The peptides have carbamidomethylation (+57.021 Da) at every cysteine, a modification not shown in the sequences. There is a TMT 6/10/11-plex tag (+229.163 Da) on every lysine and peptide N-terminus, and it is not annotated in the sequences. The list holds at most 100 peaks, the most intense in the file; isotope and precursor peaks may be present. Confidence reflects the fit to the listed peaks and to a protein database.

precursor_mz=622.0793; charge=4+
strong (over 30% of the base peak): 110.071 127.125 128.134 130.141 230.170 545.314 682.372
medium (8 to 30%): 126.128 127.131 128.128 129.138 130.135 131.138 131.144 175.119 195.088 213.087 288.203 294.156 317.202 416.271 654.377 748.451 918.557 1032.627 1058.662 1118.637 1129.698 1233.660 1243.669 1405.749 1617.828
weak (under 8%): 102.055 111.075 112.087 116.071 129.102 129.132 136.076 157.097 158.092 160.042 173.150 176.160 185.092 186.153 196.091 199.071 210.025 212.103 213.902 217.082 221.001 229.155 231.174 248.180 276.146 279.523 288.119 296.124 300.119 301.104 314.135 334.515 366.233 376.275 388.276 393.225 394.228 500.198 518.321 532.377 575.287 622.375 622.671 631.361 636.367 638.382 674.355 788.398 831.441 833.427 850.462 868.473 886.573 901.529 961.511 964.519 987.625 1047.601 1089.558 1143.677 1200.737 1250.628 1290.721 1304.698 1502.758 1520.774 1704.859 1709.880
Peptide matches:
1) SVEHVSPDTADAESGKEIR | 0.99
Molecular formula: C99[13C]8H175N27[15N]2O38; Theoretical neutral mass: 2484.2862 Da; Matched intensity: 79%; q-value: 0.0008; Protein match: RB1-inducible coiled-coil protein 1 (RB1CC1, Q8TDY2); Location: 261-279; Taxon: Homo sapiens; Precursor neutral mass: 2484.288 Da
Assignments: 175.119 y1; 288.203 y2; 918.557 y6; 1047.601 y7; 1118.637 y8; 1233.660 y9; 1304.698 y10; 1405.749 y11; 1520.774 y12; 1617.828 y13; 1704.859 y14; 317.202 b1; 416.271 b2; 545.314 b3; 682.372 b4; 868.473 b6; 158.092 y1-NH3; 901.529 y6-NH3; 1502.758 y12-H2O; 850.462 b6-H2O; 388.276 a2; 654.377 a4; 157.097 internal SP-CO; 185.092 internal SP; 199.071 internal DT-H2O; 213.087 internal PD; 217.082 internal DT; 288.119 internal DTA; 296.124 internal PDT-H2O; 300.119 internal SPD; 314.135 internal PDT; 500.198 internal PDTAD; 631.361 internal ESGK; 102.055 immonium E; 110.071 immonium H; 112.087 immonium R-NH3; 230.170 tag ion; 126.128 reporter ion; 127.125 reporter ion; 127.131 reporter ion; 128.128 reporter ion; 128.134 reporter ion; 129.132 reporter ion; 129.138 reporter ion; 130.135 reporter ion; 130.141 reporter ion; 131.138 reporter ion; 131.144 reporter ion; 111.075 immonium H iso1; 231.174 tag ion iso1

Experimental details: The analysed material came from Homo sapiens. Conditions of this sample: material: esophageal biopsy; multiplexed: Barrett's esophagus, paired adjacent normal and non-Barrett's control biopsies. Protease for the digest: trypsin. The data come from Q Exactive HF-X. Peaks come from MaxQuant's processed lists, in which most multiply charged fragments are given as 1+.